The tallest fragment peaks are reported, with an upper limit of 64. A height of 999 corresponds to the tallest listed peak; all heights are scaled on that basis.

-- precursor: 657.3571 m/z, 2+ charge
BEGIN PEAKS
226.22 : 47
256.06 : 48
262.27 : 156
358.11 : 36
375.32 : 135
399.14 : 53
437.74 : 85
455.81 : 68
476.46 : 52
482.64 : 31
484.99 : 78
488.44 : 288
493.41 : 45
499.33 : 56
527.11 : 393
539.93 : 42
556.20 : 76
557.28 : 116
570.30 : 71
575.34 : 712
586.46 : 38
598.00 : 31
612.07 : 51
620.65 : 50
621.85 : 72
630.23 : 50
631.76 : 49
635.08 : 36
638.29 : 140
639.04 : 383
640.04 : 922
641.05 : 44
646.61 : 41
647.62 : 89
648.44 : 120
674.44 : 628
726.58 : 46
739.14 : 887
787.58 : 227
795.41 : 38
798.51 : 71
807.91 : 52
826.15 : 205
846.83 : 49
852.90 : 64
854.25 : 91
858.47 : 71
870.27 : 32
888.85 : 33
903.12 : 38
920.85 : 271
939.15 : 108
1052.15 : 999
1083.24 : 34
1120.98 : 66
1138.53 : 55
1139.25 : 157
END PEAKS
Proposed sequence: [Gln->pyro-Glu]-QADTGAIVSLLSR [0.99]
Mods: cyclisation to pyroglutamate on the N-terminus
Error: +0.7 ppm
Matched intensity: 59%
Cleavages seen: 9 of 12
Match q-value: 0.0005
Observed mass: 1312.700 Da
Matched peaks: y(2) = 262.27 | y(3)-NH3 = 358.11 | y(3) = 375.32 | b(4) = 399.14 | y(4) = 488.44 | b(6) = 527.11 | y(5)-H2O or y(11)-H2O++ = 557.28 | y(5) = 575.34 | b(7) = 640.04 | b(7) 13C = 641.05 | precursor-H2O++ = 648.44 | y(6) = 674.44 | b(8) = 739.14 | y(7) = 787.58 | b(9) = 826.15 | y(8) = 858.47 | b(10) = 939.15 | b(12) = 1139.25

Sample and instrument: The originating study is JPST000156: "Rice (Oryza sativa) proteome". The sample was prepared from Oryza sativa. The sample: material: undifferentiated cultured cells; extract: tryptic digest; fraction: SCX fraction 2. Protease used: trypsin. Acquisition was done on LTQ Orbitrap. Fragment masses are of low resolution, good to about 0.5 m/z.